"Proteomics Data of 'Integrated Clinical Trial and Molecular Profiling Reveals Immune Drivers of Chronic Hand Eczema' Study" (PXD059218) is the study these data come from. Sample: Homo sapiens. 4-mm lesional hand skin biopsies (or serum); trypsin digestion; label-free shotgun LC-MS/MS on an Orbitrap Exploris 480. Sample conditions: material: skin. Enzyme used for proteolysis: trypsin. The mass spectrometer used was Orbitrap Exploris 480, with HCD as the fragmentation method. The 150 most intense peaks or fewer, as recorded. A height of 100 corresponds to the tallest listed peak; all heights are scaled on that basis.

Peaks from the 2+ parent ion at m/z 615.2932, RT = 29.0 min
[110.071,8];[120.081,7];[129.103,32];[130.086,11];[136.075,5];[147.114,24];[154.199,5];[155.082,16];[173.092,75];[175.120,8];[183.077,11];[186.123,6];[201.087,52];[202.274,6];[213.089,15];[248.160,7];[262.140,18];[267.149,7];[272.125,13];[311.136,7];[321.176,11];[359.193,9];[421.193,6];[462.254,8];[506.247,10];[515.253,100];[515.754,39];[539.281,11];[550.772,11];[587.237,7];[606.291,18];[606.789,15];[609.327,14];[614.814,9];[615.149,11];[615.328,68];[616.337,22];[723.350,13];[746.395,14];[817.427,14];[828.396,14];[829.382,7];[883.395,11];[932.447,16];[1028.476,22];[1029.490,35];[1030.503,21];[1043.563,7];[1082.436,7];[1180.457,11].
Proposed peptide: EAPDAHFTVDK, 0.99
Error: -0.5 ppm
Intensity explained: 62%
Backbone bonds with an ion: 9 of 10
Observed mass: 1228.572 Da
Residues the ladder does not order: T8-V9
Identified fragments:
imm(H): 110.071
imm(F): 120.081
y(1)-H2O: 129.103
y(1)-NH3: 130.086
y(1): 147.114
a(2): 173.092
b(2)-H2O: 183.077
b(2): 201.087
PD internal: 213.089
y(2): 262.140
b(6)(2+): 311.136
y(4): 462.254
y(9)-H2O(2+): 506.247
y(9)(2+): 515.253
y(9)(2+) isotope: 515.754
y(10)(2+): 550.772
precursor-H2O(2+): 606.291
precursor-H2O(2+) isotope: 606.789
y(5): 609.327
y(6): 746.395
y(7): 817.427
y(8): 932.447
y(9): 1029.490